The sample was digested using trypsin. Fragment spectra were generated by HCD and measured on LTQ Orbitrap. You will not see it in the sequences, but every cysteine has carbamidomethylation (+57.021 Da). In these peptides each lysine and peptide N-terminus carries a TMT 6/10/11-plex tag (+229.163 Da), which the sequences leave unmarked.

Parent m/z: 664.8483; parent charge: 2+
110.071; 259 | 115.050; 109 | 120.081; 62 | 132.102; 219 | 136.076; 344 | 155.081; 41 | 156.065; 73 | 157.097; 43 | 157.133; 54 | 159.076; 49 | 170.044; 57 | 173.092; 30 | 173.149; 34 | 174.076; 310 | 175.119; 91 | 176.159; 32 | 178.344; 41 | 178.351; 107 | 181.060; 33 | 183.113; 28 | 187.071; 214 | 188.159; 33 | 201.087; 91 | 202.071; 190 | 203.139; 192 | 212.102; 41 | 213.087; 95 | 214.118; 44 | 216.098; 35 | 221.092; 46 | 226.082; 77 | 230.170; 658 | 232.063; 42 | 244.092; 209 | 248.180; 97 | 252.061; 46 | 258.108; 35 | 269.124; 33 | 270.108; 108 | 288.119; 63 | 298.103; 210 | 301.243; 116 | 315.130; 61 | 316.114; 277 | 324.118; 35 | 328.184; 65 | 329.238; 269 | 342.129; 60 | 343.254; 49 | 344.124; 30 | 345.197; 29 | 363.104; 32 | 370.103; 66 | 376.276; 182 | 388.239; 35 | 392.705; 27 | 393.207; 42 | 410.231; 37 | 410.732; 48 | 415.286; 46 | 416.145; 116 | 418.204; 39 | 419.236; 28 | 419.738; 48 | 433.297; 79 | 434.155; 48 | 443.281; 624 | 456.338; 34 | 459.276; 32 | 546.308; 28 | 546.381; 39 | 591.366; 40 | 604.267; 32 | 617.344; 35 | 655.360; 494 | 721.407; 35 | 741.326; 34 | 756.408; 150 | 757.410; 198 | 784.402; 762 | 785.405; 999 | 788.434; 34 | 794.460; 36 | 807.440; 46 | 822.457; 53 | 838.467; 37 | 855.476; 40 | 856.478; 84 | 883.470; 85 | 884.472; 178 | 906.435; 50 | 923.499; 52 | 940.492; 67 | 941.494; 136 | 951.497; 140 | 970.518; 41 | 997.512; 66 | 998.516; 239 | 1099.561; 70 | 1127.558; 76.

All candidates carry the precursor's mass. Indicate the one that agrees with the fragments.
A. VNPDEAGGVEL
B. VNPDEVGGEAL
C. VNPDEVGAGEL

B, i.e. VNPDEVGGEAL. Matches (b and y ions) = 5 for A, 9 for B and 7 for C.

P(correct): 99%
Fragment matches: y1 = 132.10; y2 = 203.14; b1 = 329.24; b2 = 443.28; b4 = 655.36; b5 = 784.40; b6 = 883.47; b7 = 940.49; b8 = 997.51; a1 = 301.24; a2 = 415.29; a5 = 756.41; a6 = 855.48; int. VGG = 214.12; int. GGE-H2O = 226.08; int. GGE = 244.09; int. GEA = 258.11; int. GGEA = 315.13; int. PDE-H2O = 324.12; int. PDE = 342.13; cleaved tag = 230.17